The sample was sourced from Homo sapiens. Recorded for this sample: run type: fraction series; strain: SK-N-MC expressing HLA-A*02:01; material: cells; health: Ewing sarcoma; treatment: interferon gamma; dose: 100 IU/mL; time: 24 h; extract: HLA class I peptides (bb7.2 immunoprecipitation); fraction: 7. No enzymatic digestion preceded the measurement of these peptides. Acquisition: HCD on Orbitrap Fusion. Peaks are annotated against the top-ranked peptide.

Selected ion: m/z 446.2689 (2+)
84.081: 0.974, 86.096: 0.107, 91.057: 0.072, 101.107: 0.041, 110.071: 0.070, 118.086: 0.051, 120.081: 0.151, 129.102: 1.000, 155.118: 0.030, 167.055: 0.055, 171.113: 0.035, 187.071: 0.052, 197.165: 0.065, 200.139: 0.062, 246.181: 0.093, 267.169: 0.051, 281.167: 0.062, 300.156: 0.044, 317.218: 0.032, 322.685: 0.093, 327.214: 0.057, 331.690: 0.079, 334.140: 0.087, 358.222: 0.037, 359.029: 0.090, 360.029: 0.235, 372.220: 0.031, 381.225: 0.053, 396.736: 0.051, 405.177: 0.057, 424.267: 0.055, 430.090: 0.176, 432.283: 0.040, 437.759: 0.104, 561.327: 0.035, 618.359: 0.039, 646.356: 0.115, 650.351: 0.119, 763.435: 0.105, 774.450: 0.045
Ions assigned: 118.086 y1; 246.181 y2; 317.218 y3; 650.351 y6; 763.435 y7; 646.356 b6; 774.450 b7; 101.107 a1; 618.359 a6; 437.759 precursor-17^2+; 300.156 internal LGE; 334.140 internal GEF; 405.177 internal GEFA; 84.081 imm K-17; 86.096 imm L/I; 120.081 imm F
ID: KLGEFAKV (95%); or KIFQEKV (5%)
Calculated mass: 890.5226 Da
Precursor error: +0.8 ppm
Intensity explained: 46%
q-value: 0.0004